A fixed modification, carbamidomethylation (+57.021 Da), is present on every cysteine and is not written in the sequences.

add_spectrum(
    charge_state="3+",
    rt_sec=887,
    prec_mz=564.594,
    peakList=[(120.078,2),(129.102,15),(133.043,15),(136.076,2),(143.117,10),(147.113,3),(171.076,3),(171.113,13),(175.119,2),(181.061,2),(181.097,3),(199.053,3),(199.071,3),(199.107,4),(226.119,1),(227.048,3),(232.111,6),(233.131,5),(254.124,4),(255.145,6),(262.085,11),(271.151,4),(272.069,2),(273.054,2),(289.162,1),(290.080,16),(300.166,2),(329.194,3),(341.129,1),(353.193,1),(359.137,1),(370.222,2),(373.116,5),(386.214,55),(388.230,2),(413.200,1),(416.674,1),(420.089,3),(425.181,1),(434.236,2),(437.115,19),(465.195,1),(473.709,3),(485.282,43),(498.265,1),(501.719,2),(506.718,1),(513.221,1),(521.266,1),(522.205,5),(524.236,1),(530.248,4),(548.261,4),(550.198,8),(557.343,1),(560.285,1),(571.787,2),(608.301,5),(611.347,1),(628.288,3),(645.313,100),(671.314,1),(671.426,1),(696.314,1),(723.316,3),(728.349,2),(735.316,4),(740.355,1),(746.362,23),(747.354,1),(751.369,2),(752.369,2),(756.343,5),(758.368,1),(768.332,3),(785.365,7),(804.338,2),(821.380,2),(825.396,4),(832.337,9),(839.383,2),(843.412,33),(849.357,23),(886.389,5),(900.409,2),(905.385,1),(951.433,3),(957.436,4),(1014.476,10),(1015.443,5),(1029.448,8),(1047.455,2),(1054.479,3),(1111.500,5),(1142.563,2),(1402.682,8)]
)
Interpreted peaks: 645.313 (y6); 386.214 (y4); 485.282 (y5); 843.412 (y8); 746.362 (y7); 849.357 (b7); 437.115 (b3); 290.080 (b2); 133.043 (a1); 171.113 (int. PT-CO); 262.085 (a2); 1014.476 (y10); 832.337 (b7-NH3); 1029.448 (b9-H2O); 1402.682 (y13); 550.198 (b4); 255.145 (y2-NH3); 373.116 (b3-CH4SO); 522.205 (a4); 825.396 (y8-H2O); 199.107 (int. PT); 271.151 (int. GGR); 735.316 (b6); 181.097 (int. PT-H2O); 628.288 (y6-NH3); 473.709 (b8 2+); 329.194 (y3); 300.166 (int. KGN); 370.222 (int. VGGR); 571.787 (y11 2+); 728.349 (y7-H2O); 1047.455 (b9); 272.069 (b2-H2O); 1142.563 (y11); 359.137 (int. PTC); 524.236 (b9 2+); 671.314 (b6-CH4SO); 465.195 (b8-NH3 2+); 341.129 (int. PTC-H2O); 425.181 (b7 2+); 413.200 (y8-H2O 2+)
Putative peptide: CEM[Oxidation]IKGNPTCVGGRP
Estimated confidence: very high
Runners-up: none
Monoisotopic mass: 1690.7589 Da
Share of listed intensity explained: 74%
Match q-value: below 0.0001
Stretches of unproven order: C1-E2, G13-P15

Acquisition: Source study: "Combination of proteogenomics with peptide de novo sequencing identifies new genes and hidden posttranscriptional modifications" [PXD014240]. The biological material was derived from Sordaria macrospora. Conditions of this sample: strain: R19027 (wild type); genotype: wild type; genome: PRJNA391581; material: mycelium; time: 7 days; medium: BMM liquid medium; method: trypsin digestion, pH 8. Proteolytic enzyme: trypsin.